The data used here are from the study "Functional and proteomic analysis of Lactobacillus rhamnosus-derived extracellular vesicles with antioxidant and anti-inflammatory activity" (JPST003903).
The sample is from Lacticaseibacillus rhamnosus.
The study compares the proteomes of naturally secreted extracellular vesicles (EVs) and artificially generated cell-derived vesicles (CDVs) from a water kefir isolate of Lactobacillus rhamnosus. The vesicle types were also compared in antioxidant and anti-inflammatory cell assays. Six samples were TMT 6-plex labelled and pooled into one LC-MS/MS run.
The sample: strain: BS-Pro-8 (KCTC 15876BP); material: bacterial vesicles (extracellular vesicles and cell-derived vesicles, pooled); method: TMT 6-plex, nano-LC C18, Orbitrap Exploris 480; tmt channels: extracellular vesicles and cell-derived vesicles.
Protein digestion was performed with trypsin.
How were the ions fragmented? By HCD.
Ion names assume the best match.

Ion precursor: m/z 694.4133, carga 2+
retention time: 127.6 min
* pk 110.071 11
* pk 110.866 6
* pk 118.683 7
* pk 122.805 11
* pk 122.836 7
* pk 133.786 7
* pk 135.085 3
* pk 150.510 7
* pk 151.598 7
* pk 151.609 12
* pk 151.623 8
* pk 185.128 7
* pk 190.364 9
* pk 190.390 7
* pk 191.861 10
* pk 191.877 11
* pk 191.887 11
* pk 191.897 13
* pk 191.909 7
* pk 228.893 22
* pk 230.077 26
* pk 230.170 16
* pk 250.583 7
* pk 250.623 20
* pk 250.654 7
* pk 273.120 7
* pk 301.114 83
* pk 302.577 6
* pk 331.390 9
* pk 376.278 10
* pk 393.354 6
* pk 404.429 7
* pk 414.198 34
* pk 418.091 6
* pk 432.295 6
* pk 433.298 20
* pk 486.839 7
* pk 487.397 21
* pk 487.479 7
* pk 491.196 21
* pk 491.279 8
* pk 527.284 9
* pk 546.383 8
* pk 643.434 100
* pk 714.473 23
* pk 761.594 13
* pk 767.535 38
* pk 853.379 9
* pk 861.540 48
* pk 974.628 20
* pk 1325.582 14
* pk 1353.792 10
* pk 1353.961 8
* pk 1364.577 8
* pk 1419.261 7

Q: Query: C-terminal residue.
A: K (lysine).

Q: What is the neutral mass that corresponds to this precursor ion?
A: The neutral mass is 1386.812 Da, from (m/z − 1.00728) × 2.

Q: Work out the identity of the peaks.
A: 185.13 AL internal | 230.08 b2 | 230.17 cleaved tag | 273.12 a3 | 301.11 b3 | 376.28 y1 | 414.20 b4 | 433.30 y2 | 527.28 b5 | 546.38 y3 | 643.43 y4 | 714.47 y5 | 861.54 y6 | 974.63 y7

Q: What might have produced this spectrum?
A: NDALIFAPLGK[TMT6plex] 99%

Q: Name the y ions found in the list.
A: y1, y2, y3, y4, y5, y6 and y7.